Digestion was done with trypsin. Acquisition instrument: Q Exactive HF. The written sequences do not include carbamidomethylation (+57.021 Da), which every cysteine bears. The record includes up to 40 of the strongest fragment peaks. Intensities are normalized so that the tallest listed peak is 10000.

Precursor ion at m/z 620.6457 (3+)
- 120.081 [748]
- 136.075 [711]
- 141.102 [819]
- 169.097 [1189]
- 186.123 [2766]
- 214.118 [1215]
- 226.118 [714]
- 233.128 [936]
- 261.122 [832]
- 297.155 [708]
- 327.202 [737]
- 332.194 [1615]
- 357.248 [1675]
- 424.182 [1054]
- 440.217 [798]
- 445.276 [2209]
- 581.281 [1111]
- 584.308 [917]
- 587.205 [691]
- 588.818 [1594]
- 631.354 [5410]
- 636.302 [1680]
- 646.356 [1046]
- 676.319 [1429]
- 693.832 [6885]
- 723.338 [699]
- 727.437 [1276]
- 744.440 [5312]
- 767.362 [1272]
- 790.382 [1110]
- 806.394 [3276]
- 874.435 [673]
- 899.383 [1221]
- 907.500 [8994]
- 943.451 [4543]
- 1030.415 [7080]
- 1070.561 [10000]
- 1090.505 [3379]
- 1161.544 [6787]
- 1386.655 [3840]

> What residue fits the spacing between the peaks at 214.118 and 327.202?
The two peaks differ by 113.084; this matches leucine or isoleucine (L/I), residue mass 113.084.

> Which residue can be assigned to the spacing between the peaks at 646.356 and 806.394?
The difference is 160.038, which corresponds to cysteine (C) with carbamidomethylation, residue mass 160.031.

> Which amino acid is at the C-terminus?
K, lysine.

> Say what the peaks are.
357.248 is y(3) +PIK; 646.356 is y(6) +TGM; 806.394 is y(7) +C; 943.451 is y(8) +H; 1090.505 is y(9) +F; 1161.544 is y(10) +A; 581.281 is y(10)^2+; 1386.655 is y(12) +PQ; 693.832 is y(12)^2+; 767.362 is y(13)^2+ +F; 214.118 is b(2) +NV; 327.202 is b(3) +L; 636.302 is y(11)-18^2+; 186.123 is a(2); 226.118 is internal PQ; 297.155 is internal PQA; 120.081 is immonium F

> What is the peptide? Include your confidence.
NVLFPQAFHCTGMPIK - 99%

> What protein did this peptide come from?
leucine--tRNA ligase (PPAR00522_LOCUS6220, A0A7S0UUZ6, Polytomella parva), residues 85 to 100.